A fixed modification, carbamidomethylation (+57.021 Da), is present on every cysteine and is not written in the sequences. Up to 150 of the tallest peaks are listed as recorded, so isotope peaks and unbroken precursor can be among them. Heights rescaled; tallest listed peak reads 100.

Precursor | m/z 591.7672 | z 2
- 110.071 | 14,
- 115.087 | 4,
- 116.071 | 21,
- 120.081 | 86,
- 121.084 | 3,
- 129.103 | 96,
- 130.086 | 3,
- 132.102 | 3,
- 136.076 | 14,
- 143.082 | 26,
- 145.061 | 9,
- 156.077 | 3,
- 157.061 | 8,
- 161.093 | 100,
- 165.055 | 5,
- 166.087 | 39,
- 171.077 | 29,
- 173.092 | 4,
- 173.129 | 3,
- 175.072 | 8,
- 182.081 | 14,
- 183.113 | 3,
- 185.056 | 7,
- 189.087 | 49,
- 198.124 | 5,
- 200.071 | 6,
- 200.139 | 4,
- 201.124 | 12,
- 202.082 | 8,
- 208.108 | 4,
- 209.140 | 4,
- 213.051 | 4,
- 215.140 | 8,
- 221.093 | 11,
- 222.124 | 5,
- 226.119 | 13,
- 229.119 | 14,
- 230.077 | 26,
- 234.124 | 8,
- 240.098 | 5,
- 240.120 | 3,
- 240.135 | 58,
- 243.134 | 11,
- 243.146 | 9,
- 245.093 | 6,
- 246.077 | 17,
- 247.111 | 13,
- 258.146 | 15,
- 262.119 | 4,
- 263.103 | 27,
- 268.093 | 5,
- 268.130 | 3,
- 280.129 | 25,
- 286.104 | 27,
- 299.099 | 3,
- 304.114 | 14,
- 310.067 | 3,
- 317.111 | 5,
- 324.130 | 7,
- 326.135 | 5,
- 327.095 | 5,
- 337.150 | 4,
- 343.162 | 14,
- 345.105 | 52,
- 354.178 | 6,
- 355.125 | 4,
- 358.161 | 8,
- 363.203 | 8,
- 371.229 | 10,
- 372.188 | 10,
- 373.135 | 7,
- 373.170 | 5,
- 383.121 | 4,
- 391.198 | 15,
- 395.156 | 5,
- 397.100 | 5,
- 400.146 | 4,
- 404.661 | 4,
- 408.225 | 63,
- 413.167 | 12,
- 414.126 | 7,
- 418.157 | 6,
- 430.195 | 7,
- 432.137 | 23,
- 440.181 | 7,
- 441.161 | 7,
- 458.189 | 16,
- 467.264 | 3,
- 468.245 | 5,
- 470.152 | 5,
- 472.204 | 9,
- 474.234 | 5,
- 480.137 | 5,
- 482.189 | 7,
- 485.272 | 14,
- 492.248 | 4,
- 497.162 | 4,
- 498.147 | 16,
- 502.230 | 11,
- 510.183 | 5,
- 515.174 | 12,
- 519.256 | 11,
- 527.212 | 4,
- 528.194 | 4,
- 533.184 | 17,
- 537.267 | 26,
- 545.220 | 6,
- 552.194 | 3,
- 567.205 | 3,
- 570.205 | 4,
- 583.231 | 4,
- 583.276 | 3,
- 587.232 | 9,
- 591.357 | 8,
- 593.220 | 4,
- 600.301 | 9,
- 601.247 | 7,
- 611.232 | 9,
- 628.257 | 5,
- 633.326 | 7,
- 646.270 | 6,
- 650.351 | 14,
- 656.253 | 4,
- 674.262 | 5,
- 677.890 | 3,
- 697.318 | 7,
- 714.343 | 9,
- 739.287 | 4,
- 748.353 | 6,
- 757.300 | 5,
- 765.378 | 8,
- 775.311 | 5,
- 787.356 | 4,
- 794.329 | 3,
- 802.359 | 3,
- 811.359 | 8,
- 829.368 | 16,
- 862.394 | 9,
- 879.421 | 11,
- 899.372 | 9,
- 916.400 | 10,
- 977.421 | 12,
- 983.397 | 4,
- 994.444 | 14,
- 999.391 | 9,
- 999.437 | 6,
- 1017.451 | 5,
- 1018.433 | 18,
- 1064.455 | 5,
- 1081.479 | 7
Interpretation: TSDNDLEKNF, probability 0.99
Mods: none
Molecular formula: C49H75N13O21
Theoretical neutral mass: 1181.5200 Da
Matched intensity: 58%
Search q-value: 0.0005
Order not fixed by the main ion series: none
Marked peaks: 120.081 -> immonium F, 121.084 -> immonium F isotope, 161.093 -> a2, 166.087 -> y1, 171.077 -> b2-H2O, 189.087 -> b2, 201.124 -> internal DL-CO, 202.082 -> internal DN-CO, 215.140 -> internal LE-CO, 229.119 -> internal DL, 230.077 -> internal DN, 240.135 -> internal EK-H2O, 243.134 -> internal LE, 243.146 -> internal KN, 258.146 -> internal EK, 262.119 -> y2-H2O, 263.103 -> y2-NH3, 280.129 -> y2, 286.104 -> b3-H2O, 299.099 -> internal SDN-H2O, 304.114 -> b3, 317.111 -> internal SDN, 343.162 -> internal NDL, 345.105 -> internal DND, 354.178 -> internal EKN-H2O, 358.161 -> internal DLE, 371.229 -> internal LEK, 372.188 -> internal EKN, 391.198 -> y3-NH3, 400.146 -> b4-H2O, 408.225 -> y3, 418.157 -> b4, 432.137 -> internal SDND, 458.189 -> internal DNDL, 472.204 -> internal NDLE, 485.272 -> internal LEKN, 515.174 -> b5-H2O, 519.256 -> y4-H2O, 533.184 -> b5, 537.267 -> y4, 628.257 -> b6-H2O, 633.326 -> y5-NH3, 646.270 -> b6, 650.351 -> y5, 748.353 -> y6-NH3, 757.300 -> b7-H2O, 765.378 -> y6, 775.311 -> b7, 862.394 -> y7-NH3, 879.421 -> y7, 977.421 -> y8-NH3, 994.444 -> y8, 999.437 -> b9-H2O, 1017.451 -> b9, 1064.455 -> y9-NH3, 1081.479 -> y9

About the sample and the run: Organism: Caenorhabditis elegans. Sample conditions: strain: syp-4::ha(ie29); gfp::cosa-1(meIs8); genotype: HA-tagged SYP-4, GFP-tagged COSA-1; material: meiotic nuclei from germline; time: young adult (48 hours after L1); medium: peptone-enriched nematode growth medium with E. coli OP50; treatment: bait: anti-HA antibody (SYP-4::HA); extract: anti-HA immunoprecipitation, in-gel digestion. Protease: chymotrypsin.